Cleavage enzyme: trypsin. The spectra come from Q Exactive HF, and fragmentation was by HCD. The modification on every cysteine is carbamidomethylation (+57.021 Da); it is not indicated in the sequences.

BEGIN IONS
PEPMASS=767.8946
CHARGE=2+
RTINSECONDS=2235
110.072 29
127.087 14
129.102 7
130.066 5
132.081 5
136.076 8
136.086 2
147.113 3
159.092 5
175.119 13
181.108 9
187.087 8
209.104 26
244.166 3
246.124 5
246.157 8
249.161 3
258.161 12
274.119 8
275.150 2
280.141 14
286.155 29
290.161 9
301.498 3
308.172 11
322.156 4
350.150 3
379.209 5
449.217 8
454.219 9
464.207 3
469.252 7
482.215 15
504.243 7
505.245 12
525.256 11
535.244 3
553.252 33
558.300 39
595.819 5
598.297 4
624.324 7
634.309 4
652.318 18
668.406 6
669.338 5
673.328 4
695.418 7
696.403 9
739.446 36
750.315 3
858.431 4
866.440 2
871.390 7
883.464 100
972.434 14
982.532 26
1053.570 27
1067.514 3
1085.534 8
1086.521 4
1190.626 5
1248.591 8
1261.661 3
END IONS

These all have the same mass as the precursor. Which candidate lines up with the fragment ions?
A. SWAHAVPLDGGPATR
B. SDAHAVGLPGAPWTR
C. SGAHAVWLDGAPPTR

A fits best. b and y ions matched to peaks: 13 for A, 3 for B and 1 for C.

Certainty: 0.99
Peak labels: imm(H) 110.072; imm(W) 159.092; y1 175.119; int. AH-CO 181.108; int. AH 209.104; a2 246.124; b2 274.119; int. AHA 280.141; int. HAV 308.172; int. AHAV 379.209; a4 454.219; b4-H2O 464.207; b4 482.215; a5 525.256; b5-H2O 535.244; b5 553.252; y6 558.300; y12++ 595.819; a6 624.324; b6-H2O 634.309; b6 652.318; y7 673.328; y9-NH3 866.440; y9 883.464; y10 982.532; y11 1053.570; y12 1190.626; y13 1261.661
Apparently also in the isolation window: VWYLTGTDEHGQK (2+, m/z 767.37): y1 147.113; b2 286.155; b3 449.217; y4 469.252; y5 598.297; y8 871.390; y9 972.434; y11 1248.591